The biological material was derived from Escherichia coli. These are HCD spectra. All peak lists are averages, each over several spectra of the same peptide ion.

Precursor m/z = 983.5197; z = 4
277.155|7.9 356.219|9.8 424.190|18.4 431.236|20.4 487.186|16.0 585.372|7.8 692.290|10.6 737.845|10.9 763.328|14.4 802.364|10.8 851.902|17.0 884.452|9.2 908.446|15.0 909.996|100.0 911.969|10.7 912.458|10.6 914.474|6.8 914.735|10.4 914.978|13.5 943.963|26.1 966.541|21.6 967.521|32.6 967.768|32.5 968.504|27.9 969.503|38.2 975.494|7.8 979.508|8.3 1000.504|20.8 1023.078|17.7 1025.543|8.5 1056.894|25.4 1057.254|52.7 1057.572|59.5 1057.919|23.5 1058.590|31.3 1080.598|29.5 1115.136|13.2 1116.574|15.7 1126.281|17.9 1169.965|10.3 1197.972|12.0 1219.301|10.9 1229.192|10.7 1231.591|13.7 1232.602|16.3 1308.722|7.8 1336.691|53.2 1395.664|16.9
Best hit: YIM(ox)MHAPTERLDEVIALLPGAERPTILPLAGDQQR (75%); YIMM(ox)HAPTERLDEVIALLPGAERPTILPLAGDQQR (15%)
The doubt is over which residue is modified.
Source protein: ATP phosphoribosyltransferase (hisG, P60757)
Position in protein: 228-262
Species: Escherichia coli
Marked peaks under the best match:
| m/z | ion |
|---|---|
| 431.236 | y3 |
| 884.452 | y8 |
| 1308.722 | y12 |
| 909.996 | y17^2+ |
| 966.541 | y18^2+ |
| 1023.078 | y19^2+ |
| 1058.590 | y20^2+ |
| 1115.136 | y21^2+ |
| 1229.192 | y23^2+ |
| 1080.598 | y30^3+ |
| 1126.281 | y31^3+ |
| 1169.965 | y32^3+ |
| 914.474 | y33^4+ |
| 277.155 | b2 |
| 424.190 | b3 |
| 692.290 | b5 |
| 763.328 | b6 |
| 737.845 | b12^2+ |
| 802.364 | b13^2+ |
| 851.902 | b14^2+ |
| 908.446 | b15^2+ |
| 943.963 | b16^2+ |
| 1000.504 | b17^2+ |
| 967.521 | p-CH4SO^4+ |
| 487.186 | internal M(ox)MHA |
| 914.735 | y33^4+ isotope |
| 914.978 | y33^4+ 2nd isotope |
| 967.768 | p-CH4SO^4+ isotope |